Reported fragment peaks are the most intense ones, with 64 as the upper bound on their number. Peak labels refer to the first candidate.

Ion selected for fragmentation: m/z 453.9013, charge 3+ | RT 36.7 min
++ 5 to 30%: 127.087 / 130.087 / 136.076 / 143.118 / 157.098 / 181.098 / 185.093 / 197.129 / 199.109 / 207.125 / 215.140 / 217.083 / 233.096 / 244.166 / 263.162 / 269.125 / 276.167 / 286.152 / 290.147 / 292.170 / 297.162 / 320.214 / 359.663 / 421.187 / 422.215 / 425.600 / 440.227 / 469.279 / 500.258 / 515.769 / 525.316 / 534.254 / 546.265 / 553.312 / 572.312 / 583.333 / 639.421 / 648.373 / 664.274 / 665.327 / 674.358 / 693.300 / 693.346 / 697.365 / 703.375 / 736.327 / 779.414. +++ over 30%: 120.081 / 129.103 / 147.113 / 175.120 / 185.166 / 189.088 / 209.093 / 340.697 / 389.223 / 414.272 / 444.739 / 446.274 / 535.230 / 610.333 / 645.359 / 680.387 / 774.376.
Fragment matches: 175.120 (y1) | 546.265 (y4) | 674.358 (y5) | 515.769 (y8^2) | 572.312 (y9^2) | 217.083 (b2) | 286.152 (y2-NH3) | 189.088 (a2)
Candidate: SELNEIKENQR
Reliability: fairly confident
Other contenders: none found
Mods: none; Calculated monoisotopic mass: 1358.6790 Da; Precursor error: +2.3 ppm; Matched intensity: 13%; Backbone bonds with an ion: 5 of 10; From protein: Peptidyl-prolyl cis-trans isomerase G (PPIG, Q13427); Location: 386-396; Precursor neutral mass: 1358.682 Da; Residues whose order the peaks leave open: S1-E2, N4-I6, E8-Q10

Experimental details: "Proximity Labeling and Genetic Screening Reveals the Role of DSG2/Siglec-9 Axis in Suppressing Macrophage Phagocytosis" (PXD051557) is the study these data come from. Sample: Homo sapiens. Sample conditions: strain: A375 melanoma cell line; material: cells; extract: streptavidin enrichment of biotinylated proteins. The peptides result from digestion with trypsin. Spectra were acquired by HCD fragmentation; the instrument was Q Exactive.